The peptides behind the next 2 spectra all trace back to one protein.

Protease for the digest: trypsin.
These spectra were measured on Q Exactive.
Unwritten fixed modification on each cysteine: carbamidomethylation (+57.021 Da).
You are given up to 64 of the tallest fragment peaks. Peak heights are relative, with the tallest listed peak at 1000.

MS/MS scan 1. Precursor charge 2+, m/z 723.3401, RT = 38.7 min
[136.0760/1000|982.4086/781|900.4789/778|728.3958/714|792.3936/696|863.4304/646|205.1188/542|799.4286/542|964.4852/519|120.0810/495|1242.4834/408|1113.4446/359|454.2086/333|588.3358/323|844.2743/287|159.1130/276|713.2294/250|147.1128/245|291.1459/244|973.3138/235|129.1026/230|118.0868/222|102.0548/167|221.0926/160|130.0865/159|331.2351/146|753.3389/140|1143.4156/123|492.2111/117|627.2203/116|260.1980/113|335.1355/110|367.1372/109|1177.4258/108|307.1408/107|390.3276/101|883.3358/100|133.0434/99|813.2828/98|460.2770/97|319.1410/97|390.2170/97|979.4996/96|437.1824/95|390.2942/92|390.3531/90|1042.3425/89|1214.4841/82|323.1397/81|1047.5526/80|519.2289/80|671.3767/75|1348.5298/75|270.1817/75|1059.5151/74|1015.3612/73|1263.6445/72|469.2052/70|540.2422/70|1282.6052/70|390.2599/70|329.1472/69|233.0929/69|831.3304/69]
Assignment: YGGGFTAGM[Oxidation]GAEAIK - secure
Assignments: 102.0548: Imm-E, 120.0810: Imm-F, 129.1026: y1-18, 130.0865: y1-17, 136.0760: Imm-Y, 147.1128: y1, 221.0926: b2, 260.1980: y2, 307.1408: a4, 319.1410: internal GGGF, 329.1472: internal GAEA, 331.2351: y3, 335.1355: b4, 460.2770: y4, 588.3358: y6, 671.3767: y7-64, 728.3958: y8-64, 792.3936: y8, 799.4286: y9-64, 863.4304: y9, 900.4789: y10-64, 964.4852: y10, 1047.5526: y11-64, 1282.6052: y14

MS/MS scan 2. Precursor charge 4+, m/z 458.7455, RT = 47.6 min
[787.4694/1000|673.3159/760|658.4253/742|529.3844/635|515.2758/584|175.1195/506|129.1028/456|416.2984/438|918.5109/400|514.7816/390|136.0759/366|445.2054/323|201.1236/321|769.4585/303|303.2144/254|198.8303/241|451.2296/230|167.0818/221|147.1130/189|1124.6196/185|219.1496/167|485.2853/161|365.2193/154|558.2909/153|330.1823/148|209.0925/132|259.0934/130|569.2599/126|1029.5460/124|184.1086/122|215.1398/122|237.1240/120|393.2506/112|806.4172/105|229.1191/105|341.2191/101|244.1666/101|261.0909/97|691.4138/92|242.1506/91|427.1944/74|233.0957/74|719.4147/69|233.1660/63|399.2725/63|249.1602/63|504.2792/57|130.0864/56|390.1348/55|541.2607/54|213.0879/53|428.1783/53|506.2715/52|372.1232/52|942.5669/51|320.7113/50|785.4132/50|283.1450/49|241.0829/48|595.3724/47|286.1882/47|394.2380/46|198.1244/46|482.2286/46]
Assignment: NKSDLDLQMEEIIKR - secure
Assignments: 175.1195: y1, 201.1236: internal DL-28, 229.1191: internal DL, 233.0957: internal ME-28, 241.0829: internal EE-18, 242.1506: internal LQ, 259.0934: internal EE, 261.0909: internal ME, 286.1882: y2-17, 303.2144: y2, 320.7113: y5-18^2+, 330.1823: b3, 372.1232: internal MEE-18, 390.1348: internal MEE, 394.2380: y6^2+, 399.2725: y3-17, 416.2984: y3, 427.1944: b4-18, 428.1783: b4-17, 445.2054: b4, 514.7816: y8-18^2+, 515.2758: y8-17^2+, 529.3844: y4, 541.2607: b5-17, 558.2909: b5, 658.4253: y5, 673.3159: b6, 769.4585: y6-18, 787.4694: y6, 918.5109: y7, 1029.5460: y8-17

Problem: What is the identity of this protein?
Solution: DNA-directed RNA polymerase subunit beta' (rpoC, A0AAE6M8H3, Treponema phagedenis).

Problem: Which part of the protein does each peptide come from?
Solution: YGGGFTAGMGAEAIK (162-176), NKSDLDLQMEEIIKR (1379-1393).

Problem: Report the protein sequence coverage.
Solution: 30 of 1430 amino acid residues (2%).